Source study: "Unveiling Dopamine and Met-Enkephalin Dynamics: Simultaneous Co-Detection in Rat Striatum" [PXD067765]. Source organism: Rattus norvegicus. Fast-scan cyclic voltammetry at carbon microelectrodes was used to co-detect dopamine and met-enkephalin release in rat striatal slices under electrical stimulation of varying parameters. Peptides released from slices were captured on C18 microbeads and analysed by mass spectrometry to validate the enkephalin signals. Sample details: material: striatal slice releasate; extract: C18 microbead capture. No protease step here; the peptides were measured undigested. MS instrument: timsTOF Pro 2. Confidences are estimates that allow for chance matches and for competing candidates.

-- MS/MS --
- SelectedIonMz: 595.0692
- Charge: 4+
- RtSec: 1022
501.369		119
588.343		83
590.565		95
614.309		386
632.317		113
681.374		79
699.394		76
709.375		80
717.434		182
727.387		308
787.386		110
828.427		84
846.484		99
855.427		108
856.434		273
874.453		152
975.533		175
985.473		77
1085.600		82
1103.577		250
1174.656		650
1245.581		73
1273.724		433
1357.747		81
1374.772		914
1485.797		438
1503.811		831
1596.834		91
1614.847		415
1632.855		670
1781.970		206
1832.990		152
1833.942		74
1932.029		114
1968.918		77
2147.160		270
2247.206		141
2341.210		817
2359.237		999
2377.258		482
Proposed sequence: ETSKVSIEETVAKEEESLKLK
P(correct): 99%
Next best: n/a
Modifications: none
Elemental formula: C102H177N25O39
Mass error: -6.7 ppm
Peak identities: 501.37 = y4; 590.57 = parent-H2O++++; 614.31 = b6-H2O; 632.32 = b6; 717.43 = y6; 727.39 = b7-H2O; 846.48 = y7; 856.43 = b8-H2O; 874.45 = b8; 975.53 = y8; 985.47 = b9-H2O; 1085.60 = y9-H2O; 1174.66 = y10; 1273.72 = y11; 1357.75 = y12-NH3; 1374.77 = y12; 1485.80 = y13-H2O; 1503.81 = y13; 1614.85 = y14-H2O; 1632.86 = y14; 1832.99 = y16; 1932.03 = y17; 2147.16 = y19; 2377.26 = parent